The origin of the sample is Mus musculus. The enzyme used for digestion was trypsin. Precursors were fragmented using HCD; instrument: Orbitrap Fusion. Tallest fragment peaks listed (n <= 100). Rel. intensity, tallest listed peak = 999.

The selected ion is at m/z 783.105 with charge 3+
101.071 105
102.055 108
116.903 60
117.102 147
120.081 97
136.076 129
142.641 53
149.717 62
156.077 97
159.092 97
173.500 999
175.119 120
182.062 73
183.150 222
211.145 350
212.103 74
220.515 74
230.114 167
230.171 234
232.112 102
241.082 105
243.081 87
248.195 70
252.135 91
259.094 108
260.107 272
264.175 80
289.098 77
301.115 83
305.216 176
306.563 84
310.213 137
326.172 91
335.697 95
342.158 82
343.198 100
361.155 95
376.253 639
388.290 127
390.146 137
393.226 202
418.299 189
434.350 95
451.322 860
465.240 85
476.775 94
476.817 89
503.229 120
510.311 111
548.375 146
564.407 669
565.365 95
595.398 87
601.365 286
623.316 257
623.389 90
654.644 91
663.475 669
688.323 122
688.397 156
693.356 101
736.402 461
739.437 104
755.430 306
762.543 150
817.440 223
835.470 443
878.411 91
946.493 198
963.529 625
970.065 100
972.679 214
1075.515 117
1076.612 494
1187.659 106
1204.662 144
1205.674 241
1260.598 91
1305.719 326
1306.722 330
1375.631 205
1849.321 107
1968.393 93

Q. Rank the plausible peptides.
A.
1. (tmtpro)-APQSEEEANDPLVVLK(tmtpro) (99%)

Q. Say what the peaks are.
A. Q immonium 101.071, E immonium 102.055, int(AND) 301.115, tag ion 305.216, int(PLV) 310.213, int(DPL) 326.172, b1 376.253, y1 451.322, y2 564.407, b3 601.365, y3 663.475, b4 688.397, y4 762.543, b5 817.440, y6 972.679, b9 1260.598, b10 1375.631

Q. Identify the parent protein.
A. Ubiquitin carboxyl-terminal hydrolase 40 (Usp40, Q8BWR4), residues 334 to 349.

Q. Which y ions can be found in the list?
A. y1, y2, y3, y4 and y6.

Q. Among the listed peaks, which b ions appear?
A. b1, b3, b4, b5, b9 and b10.